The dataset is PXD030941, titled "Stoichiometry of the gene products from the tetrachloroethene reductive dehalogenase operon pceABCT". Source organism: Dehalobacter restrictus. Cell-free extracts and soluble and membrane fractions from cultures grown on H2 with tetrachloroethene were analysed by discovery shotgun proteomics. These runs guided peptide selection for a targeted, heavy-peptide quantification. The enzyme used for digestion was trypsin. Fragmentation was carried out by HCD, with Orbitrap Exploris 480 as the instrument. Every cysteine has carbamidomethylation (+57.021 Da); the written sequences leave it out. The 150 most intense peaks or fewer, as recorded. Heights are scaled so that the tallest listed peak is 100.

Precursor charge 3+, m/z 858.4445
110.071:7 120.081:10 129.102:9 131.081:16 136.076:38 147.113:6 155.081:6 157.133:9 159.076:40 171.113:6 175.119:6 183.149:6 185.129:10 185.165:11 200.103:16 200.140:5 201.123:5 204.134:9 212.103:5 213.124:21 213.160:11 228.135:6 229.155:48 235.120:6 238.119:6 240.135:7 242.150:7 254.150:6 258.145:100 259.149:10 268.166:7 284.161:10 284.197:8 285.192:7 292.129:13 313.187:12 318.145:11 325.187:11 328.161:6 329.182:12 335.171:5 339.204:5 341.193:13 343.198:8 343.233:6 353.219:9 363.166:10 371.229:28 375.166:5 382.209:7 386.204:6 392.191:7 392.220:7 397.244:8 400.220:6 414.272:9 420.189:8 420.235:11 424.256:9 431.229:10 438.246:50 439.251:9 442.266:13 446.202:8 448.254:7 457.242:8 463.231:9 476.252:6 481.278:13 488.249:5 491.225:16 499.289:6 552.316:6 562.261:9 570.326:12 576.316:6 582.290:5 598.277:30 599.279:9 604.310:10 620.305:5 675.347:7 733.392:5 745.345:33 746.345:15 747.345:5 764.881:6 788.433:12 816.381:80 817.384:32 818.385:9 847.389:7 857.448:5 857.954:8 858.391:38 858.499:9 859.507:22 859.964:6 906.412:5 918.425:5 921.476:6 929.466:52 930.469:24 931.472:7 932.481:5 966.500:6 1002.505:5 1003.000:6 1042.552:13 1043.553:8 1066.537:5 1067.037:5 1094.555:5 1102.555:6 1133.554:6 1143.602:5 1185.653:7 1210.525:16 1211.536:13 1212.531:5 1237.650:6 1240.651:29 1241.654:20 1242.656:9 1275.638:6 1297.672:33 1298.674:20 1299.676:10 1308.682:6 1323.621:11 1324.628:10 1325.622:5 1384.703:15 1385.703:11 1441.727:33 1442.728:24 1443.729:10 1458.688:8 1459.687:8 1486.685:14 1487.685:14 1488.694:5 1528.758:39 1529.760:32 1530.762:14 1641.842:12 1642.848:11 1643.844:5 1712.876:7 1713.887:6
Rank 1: SAVLAGAYGAALSGSGPTLIAFCPHGK
Match confidence: almost certain
Mods: only the fixed ones | Chemical formula: C115H181N31O34S | Theoretical neutral mass: 2572.3108 Da | Mass error: +0.3 ppm | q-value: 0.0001 | Protein: Homoserine kinase (thrB, A0A857DKY1) | Location: 237-263 | Organism: Dehalobacter restrictus | Residues whose order the peaks leave open: S1-A2, G9-A10
Fragment assignments: 110.071 is imm. H; 120.081 is imm. F; 129.102 is y1-H2O; 131.081 is a2; 136.076 is imm. Y; 147.113 is y1; 155.081 is internal GP; 157.133 is internal LA-CO; 159.076 is b2; 171.113 is internal AV; 185.129 is internal LA; 185.165 is internal VL-CO; 200.103 is internal AGA; 201.123 is internal LS; 204.134 is y2; 213.160 is internal VL; 235.120 is internal PH; 240.135 is b3-H2O; 242.150 is internal LAG; 258.145 is b3; 259.149 is b3 13C; 284.197 is internal AVL; 292.129 is internal GAY; 313.187 is internal LAGA; 329.182 is internal ALSG; 341.193 is y3; 343.198 is internal AALS; 343.233 is a4; 353.219 is b4-H2O; 363.166 is internal AGAY; 371.229 is b4; 414.272 is a5; 420.235 is y4-H2O; 424.256 is b5-H2O; 438.246 is y4; 439.251 is y4 13C; 442.266 is b5; 481.278 is b6-H2O; 499.289 is b6; 552.316 is b7-H2O; 570.326 is b7; 598.277 is y5; 599.279 is y5 13C; 733.392 is b8; 745.345 is y6; 746.345 is y6 13C; 747.345 is y6 13C2; 764.881 is y15²⁺; 816.381 is y7; 817.384 is y7 13C; 818.385 is y7 13C2; 929.466 is y8; 930.469 is y8 13C; 931.472 is y8 13C2; 932.481 is y8 13C3; 1002.505 is y20²⁺; 1003.000 is y20²⁺ 13C; 1042.552 is y9; 1043.553 is y9 13C; 1066.537 is y22²⁺; 1067.037 is y22²⁺ 13C; 1143.602 is y10; 1240.651 is y11; 1241.654 is y11 13C; 1242.656 is y11 13C2; 1297.672 is y12; 1298.674 is y12 13C; 1299.676 is y12 13C2; 1384.703 is y13; 1385.703 is y13 13C; 1441.727 is y14; 1442.728 is y14 13C; 1443.729 is y14 13C2; 1528.758 is y15; 1529.760 is y15 13C; 1530.762 is y15 13C2; 1641.842 is y16; 1642.848 is y16 13C; 1643.844 is y16 13C2; 1712.876 is y17; 1713.887 is y17 13C